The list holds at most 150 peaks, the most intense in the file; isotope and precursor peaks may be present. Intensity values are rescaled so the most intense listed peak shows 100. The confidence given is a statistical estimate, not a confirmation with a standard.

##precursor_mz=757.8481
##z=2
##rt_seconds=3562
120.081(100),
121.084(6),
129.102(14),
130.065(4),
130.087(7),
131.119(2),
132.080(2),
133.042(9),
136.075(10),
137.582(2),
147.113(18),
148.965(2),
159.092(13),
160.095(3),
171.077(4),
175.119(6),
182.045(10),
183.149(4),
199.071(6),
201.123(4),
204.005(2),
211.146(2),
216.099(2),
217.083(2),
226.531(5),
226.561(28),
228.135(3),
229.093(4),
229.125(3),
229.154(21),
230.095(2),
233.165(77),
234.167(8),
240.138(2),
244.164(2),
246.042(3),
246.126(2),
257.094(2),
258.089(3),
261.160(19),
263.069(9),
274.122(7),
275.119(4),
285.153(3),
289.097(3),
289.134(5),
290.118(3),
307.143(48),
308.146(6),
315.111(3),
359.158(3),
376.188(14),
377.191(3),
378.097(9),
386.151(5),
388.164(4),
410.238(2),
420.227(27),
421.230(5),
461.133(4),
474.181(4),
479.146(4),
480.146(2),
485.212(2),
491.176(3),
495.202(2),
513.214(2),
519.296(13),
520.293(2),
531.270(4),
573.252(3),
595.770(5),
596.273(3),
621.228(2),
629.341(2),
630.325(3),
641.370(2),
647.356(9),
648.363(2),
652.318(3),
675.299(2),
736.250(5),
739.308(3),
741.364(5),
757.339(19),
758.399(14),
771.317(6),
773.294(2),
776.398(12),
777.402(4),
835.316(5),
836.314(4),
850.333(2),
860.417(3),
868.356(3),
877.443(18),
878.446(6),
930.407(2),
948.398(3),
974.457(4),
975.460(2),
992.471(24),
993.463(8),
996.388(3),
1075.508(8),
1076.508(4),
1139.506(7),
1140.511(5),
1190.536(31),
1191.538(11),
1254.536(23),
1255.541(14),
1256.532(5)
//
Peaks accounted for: [(147.113, "y1"), (307.143, "y2"), (420.227, "y3"), (519.296, "y4"), (647.356, "y5"), (776.398, "y6"), (877.443, "y7"), (992.471, "y8"), (1139.506, "y9"), (1254.536, "y10"), (261.160, "b2"), (376.188, "b3"), (129.102, "y1-H2O"), (130.087, "y1-NH3"), (289.134, "y2-H2O"), (290.118, "y2-NH3"), (630.325, "y5-NH3"), (860.417, "y7-NH3"), (974.457, "y8-H2O"), (1075.508, "y9-CH4SO"), (675.299, "b6-CH4SO"), (850.333, "b7-H2O"), (1190.536, "b10-H2O"), (233.165, "a2"), (199.071, "internal DT-H2O"), (217.083, "internal DT"), (228.135, "internal QV"), (246.126, "internal LC[Carbamidomethyl]-CO"), (263.069, "internal DM[Oxidation]"), (274.122, "internal LC[Carbamidomethyl]"), (359.158, "internal TEQ"), (378.097, "internal DM[Oxidation]D"), (474.181, "internal DTEQ"), (479.146, "internal DM[Oxidation]DT"), (120.081, "imm(F)"), (133.042, "imm(C(cam))"), (121.084, "imm(F) iso1"), (234.167, "a2 iso1"), (308.146, "y2 iso1"), (377.191, "b3 iso1"), (421.230, "y3 iso1"), (480.146, "internal DM[Oxidation]DT iso1"), (648.363, "y5 iso1"), (777.402, "y6 iso1"), (878.446, "y7 iso1"), (975.460, "y8-H2O iso1"), (1076.508, "y9-CH4SO iso1"), (1140.511, "y9 iso1"), (1191.538, "b10-H2O iso1"), (1255.541, "y10 iso1")]
Rank 1: FLDM[Oxidation]DTEQVLC[Carbamidomethyl]K
Match confidence: firm
Calculated mass: 1513.6793 Da | Error: +1.6 ppm | Intensity explained: 68% | Bonds covered: 10 of 11 | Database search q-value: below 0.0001 | Precursor neutral mass: 1513.682 Da | Peptide ends: one end was not made by the enzyme | Order taken from the database: F1-L2

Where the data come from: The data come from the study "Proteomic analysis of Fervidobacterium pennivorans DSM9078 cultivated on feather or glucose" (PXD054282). In terms of species, the sample is from Fervidobacterium pennivorans DSM 9078. Proteolysis: trypsin. Data were collected on Orbitrap Exploris 480.